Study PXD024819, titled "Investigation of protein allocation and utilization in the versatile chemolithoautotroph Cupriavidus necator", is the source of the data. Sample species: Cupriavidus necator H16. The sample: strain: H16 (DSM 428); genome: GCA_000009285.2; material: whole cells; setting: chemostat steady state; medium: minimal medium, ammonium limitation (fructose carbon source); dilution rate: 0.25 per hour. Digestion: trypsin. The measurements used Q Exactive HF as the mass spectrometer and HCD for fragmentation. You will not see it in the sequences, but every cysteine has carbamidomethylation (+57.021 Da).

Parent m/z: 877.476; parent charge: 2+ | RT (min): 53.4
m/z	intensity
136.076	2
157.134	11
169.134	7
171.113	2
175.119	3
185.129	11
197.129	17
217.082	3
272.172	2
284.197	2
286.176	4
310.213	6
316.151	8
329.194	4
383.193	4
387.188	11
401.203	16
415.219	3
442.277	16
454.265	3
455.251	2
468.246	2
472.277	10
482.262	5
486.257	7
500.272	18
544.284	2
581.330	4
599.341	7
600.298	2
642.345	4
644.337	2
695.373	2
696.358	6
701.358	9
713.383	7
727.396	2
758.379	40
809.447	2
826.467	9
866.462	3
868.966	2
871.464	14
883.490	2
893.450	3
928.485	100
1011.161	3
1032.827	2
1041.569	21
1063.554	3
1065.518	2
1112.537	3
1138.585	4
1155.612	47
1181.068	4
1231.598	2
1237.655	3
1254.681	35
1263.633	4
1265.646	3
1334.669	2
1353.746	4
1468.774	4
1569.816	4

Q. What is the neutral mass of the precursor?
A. Computed: 1752.937 Da. Method: (m/z − 1.00728) × 2.

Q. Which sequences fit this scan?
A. {"AITDVVNIGIGGSDLGPR": "high, 99%"}

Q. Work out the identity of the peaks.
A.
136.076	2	none
157.134	11	a2
169.134	7	none
171.113	2	internal IG
175.119	3	y1
185.129	11	b2
197.129	17	none
217.082	3	internal TD
272.172	2	y2
284.197	2	internal IGI
286.176	4	b3
310.213	6	none
316.151	8	internal TDV
329.194	4	y3
383.193	4	b4-H2O
387.188	11	none
401.203	16	b4
415.219	3	internal TDVV
442.277	16	y4
454.265	3	none
455.251	2	none
468.246	2	none
472.277	10	a5
482.262	5	b5-H2O
486.257	7	none
500.272	18	b5
544.284	2	none
581.330	4	b6-H2O
599.341	7	b6
600.298	2	none
642.345	4	none
644.337	2	y6
695.373	2	b7-H2O
696.358	6	b7-NH3
701.358	9	y7
713.383	7	b7
727.396	2	none
758.379	40	y8
809.447	2	b8-NH3
826.467	9	b8
866.462	3	b9-NH3
868.966	2	parent-NH3 2+
871.464	14	y9
883.490	2	b9
893.450	3	none
928.485	100	y10
1011.161	3	none
1032.827	2	none
1041.569	21	y11
1063.554	3	none
1065.518	2	none
1112.537	3	none
1138.585	4	y12-NH3
1155.612	47	y12
1181.068	4	none
1231.598	2	none
1237.655	3	y13-NH3
1254.681	35	y13
1263.633	4	none
1265.646	3	none
1334.669	2	none
1353.746	4	y14
1468.774	4	y15
1569.816	4	y16

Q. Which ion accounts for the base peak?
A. Peak at m/z 928.485, assigned y10: the last 10 residues (GIGGSDLGPR), charge 1+.